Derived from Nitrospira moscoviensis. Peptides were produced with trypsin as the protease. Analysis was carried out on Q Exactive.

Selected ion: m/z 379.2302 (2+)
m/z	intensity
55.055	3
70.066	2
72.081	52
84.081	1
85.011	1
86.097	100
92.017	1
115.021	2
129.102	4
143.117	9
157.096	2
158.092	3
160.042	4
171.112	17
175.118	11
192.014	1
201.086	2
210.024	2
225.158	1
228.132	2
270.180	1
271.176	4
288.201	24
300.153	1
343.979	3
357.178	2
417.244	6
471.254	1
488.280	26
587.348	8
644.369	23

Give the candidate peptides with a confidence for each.
LGVAEIR
Confidence in the match: 99%
Runners-up: n/a

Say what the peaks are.
  72.081 imm(V)
  86.097 imm(L/I)
  129.102 int GV-28
  143.117 a2
  157.096 int GV
  158.092 y1-17
  171.112 b2
  175.118 y1
  201.086 int AE
  228.132 int GVA
  270.180 b3
  271.176 y2-17
  288.201 y2
  300.153 int VAE
  357.178 int GVAE
  417.244 y3
  471.254 y4-17
  488.280 y4
  587.348 y5
  644.369 y6

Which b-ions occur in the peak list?
b2 and b3.

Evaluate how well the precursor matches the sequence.
Compared with the calculated m/z (379.2320), the error amounts to -4.7 ppm.